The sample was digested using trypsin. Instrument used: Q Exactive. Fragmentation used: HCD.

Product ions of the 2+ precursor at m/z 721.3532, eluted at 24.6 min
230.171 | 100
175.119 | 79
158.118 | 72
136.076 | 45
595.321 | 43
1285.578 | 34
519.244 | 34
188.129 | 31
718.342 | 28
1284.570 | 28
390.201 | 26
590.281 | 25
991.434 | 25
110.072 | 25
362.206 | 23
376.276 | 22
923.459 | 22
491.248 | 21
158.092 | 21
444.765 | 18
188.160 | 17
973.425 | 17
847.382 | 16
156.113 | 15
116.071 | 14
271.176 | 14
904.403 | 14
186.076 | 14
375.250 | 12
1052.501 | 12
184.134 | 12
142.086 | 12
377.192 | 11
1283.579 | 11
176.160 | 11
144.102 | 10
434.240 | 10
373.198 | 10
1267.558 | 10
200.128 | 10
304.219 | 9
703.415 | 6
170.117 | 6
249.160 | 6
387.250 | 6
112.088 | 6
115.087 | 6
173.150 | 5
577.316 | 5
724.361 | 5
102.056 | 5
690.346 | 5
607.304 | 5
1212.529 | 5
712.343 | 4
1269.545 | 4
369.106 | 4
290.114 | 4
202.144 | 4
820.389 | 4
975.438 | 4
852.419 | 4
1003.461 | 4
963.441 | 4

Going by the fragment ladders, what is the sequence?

Given a precursor m/z of 721.3532 and a charge of 2+, the neutral mass equals 1440.692 Da.

y ladder from the C-terminus, baseline water + proton = 19.018:
y1 175.119: +156.101 = R
y 595.321: +420.202 = an unassigned stretch
y 724.361: +129.040 = E
y 852.419: +128.058 = Q
y 923.459: +71.040 = A
y 1052.501: +129.042 = E
Final y -> MH+: 389.20 = C(+57.02) with the terminal +229.16

b series | from N-terminus | start H+ (1.007):
b1 390.201: +389.194 = C(+57.02) with the terminal +229.16
b2 519.244: +129.043 = E
b3 590.281: +71.037 = A
b4 718.342: +128.061 = Q
b5 847.382: +129.040 = E
b6 904.403: +57.021 = G
b7 991.434: +87.031 = S
From the final b ion to the whole peptide (MH+ minus water): 432.25 = an unassigned stretch

From b 991.434, y 175.119 and the neutral mass: 276.15 = a gap (could be L/I + Y, in either order)

What the steps support is [+229.1629]-C[+57.0215]EAQEGS(276.15 Da)R; they leave the rest open.

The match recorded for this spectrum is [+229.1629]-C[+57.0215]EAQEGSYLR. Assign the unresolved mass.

The gap of 276.15 is YL, calculated 276.147.
Whole peptide: calculated 1440.687 Da, measured 1440.692.

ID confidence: secure, 99%
Peaks accounted for: 102.06 E immonium; 112.09 R-NH3 immonium; 136.08 Y immonium; 158.09 y_1-NH3; 175.12 y_1; 230.17 cleaved tag; 271.18 y_2-NH3; 362.21 a_1; 390.20 b_1; 434.24 y_3-NH3; 491.25 a_2; 519.24 b_2; 590.28 b_3; 595.32 y_5; 690.35 a_4; 712.34 parent-H2O(2+); 718.34 b_4; 724.36 y_6; 847.38 b_5; 852.42 y_7; 904.40 b_6; 923.46 y_8; 963.44 a_7; 973.43 b_7-H2O; 991.43 b_7; 1052.50 y_9